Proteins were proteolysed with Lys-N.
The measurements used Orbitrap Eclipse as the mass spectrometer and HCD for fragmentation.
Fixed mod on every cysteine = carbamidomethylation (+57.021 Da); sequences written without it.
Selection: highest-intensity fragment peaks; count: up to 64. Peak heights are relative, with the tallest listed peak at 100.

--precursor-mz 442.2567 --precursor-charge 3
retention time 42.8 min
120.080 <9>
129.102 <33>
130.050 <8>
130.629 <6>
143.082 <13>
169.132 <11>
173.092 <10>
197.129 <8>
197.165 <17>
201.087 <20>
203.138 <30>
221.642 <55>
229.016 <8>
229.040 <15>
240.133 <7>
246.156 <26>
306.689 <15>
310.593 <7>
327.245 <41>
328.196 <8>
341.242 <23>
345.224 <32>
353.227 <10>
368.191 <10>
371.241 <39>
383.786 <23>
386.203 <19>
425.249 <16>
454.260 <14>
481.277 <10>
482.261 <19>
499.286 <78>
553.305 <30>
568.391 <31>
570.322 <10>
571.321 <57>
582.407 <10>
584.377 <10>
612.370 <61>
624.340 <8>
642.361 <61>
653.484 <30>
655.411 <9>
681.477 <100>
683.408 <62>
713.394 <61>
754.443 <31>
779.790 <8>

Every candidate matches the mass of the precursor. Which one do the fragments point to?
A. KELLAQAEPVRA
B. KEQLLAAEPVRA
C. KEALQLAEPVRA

(B)

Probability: 99%
Matched peaks:
- y2 +RA, 246.16
- y3 +V, 345.22
- y4(2+) +P, 221.64
- y5 +E, 571.32
- y6 +A, 642.36
- y7 +A, 713.39
- b3 +KEQ, 386.20
- b4 +L, 499.29
- b5 +L, 612.37
- b5(2+), 306.69
- b6 +A, 683.41
- b7 +A, 754.44
- y3-NH3, 328.20
- y4-NH3, 425.25
- y5-H2O, 553.31
- y6-H2O, 624.34
- b2-H2O, 240.13
- b3-H2O, 368.19
- b4-H2O, 481.28
- b4-NH3, 482.26
- a5, 584.38
- a6, 655.41
- int(AA), 143.08
- int(PV-CO), 169.13
- int(AE-CO), 173.09
- int(PV), 197.13
- int(AE), 201.09
- int(PVR), 353.23